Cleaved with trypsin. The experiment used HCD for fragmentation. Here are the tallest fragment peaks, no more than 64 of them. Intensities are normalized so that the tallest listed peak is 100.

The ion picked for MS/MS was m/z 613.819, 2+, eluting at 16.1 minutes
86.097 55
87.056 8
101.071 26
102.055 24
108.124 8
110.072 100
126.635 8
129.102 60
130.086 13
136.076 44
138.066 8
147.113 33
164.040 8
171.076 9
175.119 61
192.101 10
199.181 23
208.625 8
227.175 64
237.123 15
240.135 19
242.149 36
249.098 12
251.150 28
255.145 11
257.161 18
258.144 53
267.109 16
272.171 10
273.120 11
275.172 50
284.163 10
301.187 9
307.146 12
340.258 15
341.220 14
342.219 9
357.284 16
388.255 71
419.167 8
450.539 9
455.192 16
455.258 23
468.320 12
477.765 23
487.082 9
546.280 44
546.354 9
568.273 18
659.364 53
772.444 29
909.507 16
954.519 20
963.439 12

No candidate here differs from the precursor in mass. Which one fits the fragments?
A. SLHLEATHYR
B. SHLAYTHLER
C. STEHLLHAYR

C; STEHLLHAYR. A count of matched b and y ions gives 1 for A, 1 for B and 8 for C.

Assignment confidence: 99%
Peak annotations:
86.097	imm. L/I
102.055	imm. E
110.072	imm. H
136.076	imm. Y
171.076	b2-H2O
175.119	y1
455.192	b4
455.258	y7 2+
546.280	y4
568.273	b5
659.364	y5
772.444	y6
909.507	y7